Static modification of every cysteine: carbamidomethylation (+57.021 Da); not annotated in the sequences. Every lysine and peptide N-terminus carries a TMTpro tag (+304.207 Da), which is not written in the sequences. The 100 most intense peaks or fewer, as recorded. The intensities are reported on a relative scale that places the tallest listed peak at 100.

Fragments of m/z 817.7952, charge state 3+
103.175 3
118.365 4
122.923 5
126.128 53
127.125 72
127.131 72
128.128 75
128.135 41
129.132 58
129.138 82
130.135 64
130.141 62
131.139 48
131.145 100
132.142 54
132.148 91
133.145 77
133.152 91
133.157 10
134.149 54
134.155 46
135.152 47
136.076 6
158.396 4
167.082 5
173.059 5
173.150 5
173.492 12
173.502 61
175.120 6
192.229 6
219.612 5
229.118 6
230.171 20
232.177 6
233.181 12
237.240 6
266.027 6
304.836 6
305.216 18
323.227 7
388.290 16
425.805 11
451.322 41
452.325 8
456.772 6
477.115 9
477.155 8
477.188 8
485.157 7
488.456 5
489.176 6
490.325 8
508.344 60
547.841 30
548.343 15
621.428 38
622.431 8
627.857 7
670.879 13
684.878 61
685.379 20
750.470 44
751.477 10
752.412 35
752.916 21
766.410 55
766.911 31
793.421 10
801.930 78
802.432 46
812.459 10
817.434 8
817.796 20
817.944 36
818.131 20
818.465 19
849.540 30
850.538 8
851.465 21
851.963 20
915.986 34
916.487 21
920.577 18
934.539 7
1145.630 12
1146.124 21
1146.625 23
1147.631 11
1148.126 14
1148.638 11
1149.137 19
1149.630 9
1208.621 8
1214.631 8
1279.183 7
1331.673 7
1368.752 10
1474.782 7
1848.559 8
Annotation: {"451.322": "y(1) +K", "508.344": "y(2) +G", "621.428": "y(3) +L", "750.470": "y(4) +E", "849.540": "y(5) +V", "920.577": "y(6) +A", "425.805": "b(2)++ +KL", "490.325": "b(3)++ +E", "547.841": "b(4)++ +N(deam)", "627.857": "b(5)++ +C", "1368.752": "b(6) +N", "684.878": "b(6)++", "766.410": "b(7)++ +Y", "801.930": "b(8)++ +A", "851.465": "b(9)++ +V", "915.986": "b(10)++ +E", "793.421": "b(8)-NH3++", "817.796": "prec+++", "229.118": "internal-VE", "136.076": "imm Y", "305.216": "tag ion", "126.128": "reporter ion", "127.125": "reporter ion", "127.131": "reporter ion", "128.128": "reporter ion", "128.135": "reporter ion", "129.132": "reporter ion", "129.138": "reporter ion", "130.135": "reporter ion", "130.141": "reporter ion", "131.139": "reporter ion", "131.145": "reporter ion", "132.142": "reporter ion", "132.148": "reporter ion", "133.145": "reporter ion", "133.152": "reporter ion", "133.157": "reporter ion", "134.149": "reporter ion", "134.155": "reporter ion", "135.152": "reporter ion", "452.325": "y(1) isotope", "548.343": "b(4)++ isotope", "622.431": "y(3) isotope", "685.379": "b(6)++ isotope", "751.477": "y(4) isotope", "766.911": "b(7)++ isotope", "802.432": "b(8)++ isotope", "818.131": "prec+++ isotope", "818.465": "prec+++ 2nd isotope", "850.538": "y(5) isotope", "851.963": "b(9)++ isotope", "916.487": "b(10)++ isotope"}
Best candidate: KLEN(deam)CNYAVELGK (confidence 75%) / KIEN(deam)CNYAVELGK (confidence 20%)
Mass alone cannot separate the I and L versions.
Measured neutral mass: 2450.364 Da

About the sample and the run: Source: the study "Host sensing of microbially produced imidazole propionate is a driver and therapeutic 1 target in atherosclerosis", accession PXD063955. Species sampled: Mus musculus. Digested with trypsin. Mass spectrometer Orbitrap Fusion, fragmentation HCD.